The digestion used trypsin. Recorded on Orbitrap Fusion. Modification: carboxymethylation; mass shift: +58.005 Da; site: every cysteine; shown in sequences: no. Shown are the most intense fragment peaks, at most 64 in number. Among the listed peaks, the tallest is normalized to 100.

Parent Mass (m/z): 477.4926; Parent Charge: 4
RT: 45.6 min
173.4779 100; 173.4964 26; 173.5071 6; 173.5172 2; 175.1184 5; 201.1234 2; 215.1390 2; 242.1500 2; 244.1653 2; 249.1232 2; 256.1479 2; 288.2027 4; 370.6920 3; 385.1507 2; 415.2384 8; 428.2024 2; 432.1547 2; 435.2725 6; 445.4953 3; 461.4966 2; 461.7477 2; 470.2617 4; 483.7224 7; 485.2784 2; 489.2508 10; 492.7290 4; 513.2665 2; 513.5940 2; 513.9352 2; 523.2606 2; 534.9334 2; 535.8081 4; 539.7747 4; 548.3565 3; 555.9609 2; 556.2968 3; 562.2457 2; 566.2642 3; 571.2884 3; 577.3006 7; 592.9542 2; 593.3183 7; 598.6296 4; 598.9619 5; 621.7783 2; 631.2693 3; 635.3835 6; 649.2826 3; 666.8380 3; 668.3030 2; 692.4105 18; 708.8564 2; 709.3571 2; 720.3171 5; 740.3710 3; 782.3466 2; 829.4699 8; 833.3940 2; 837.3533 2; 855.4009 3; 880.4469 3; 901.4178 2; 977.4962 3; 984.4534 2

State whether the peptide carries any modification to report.
The answer is yes: oxidation on M5 and oxidation on M6.

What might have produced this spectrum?
LKGEM[Oxidation]M[Oxidation]DLQHGSLFLR [almost certain]

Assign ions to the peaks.
175.12  y1
288.20  y2
415.24  y7(2+)
435.27  y3
461.50  precursor-CH4SO(4+)
461.75  precursor-CH4SO(4+) M+1
470.26  y8-H2O(2+)
535.81  y9(2+)
548.36  y4
593.32  y10(2+)
598.63  y15(3+)
598.96  y15(3+) M+1
635.38  y5
666.84  y11(2+)
692.41  y6
740.37  y12(2+)
829.47  y7
833.39  y14(2+)
837.35  b7